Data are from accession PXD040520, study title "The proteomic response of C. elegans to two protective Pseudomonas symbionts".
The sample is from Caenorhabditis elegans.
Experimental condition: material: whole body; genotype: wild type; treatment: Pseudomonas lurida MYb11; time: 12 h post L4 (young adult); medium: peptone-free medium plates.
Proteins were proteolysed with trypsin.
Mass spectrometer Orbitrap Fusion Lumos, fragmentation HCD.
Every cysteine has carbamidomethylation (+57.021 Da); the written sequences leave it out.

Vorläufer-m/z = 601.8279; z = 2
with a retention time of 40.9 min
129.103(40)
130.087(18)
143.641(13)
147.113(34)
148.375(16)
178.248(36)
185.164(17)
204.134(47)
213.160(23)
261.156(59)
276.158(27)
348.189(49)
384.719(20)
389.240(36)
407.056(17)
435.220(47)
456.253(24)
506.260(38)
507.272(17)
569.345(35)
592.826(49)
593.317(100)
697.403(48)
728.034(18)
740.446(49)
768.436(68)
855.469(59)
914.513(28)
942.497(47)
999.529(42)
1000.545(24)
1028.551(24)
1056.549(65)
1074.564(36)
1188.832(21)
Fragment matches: 147.113: y1, 204.134: y2, 261.156: y3, 348.189: y4, 435.220: y5, 506.260: y6, 456.253: b4, 569.345: b5, 697.403: b6, 768.436: b7, 384.719: b7 2+, 855.469: b8, 942.497: b9, 999.529: b10, 1056.549: b11, 129.103: y1-H2O, 130.087: y1-NH3, 1028.551: y11-H2O, 740.446: a7, 914.513: a9, 592.826: p-H2O 2+, 593.317: p-NH3 2+
Ranking: {"RLGELQASSGGK": "99%"}
Modified residues: none
Theoretical neutral mass: 1201.6415 Da
Mass error: -0.2 ppm
Bond coverage: 8 of 11
Protein: Probable 4-aminobutyrate aminotransferase, mitochondrial (gta-1, Q21217)
Taxon: Caenorhabditis elegans
Measured neutral mass: 1201.641 Da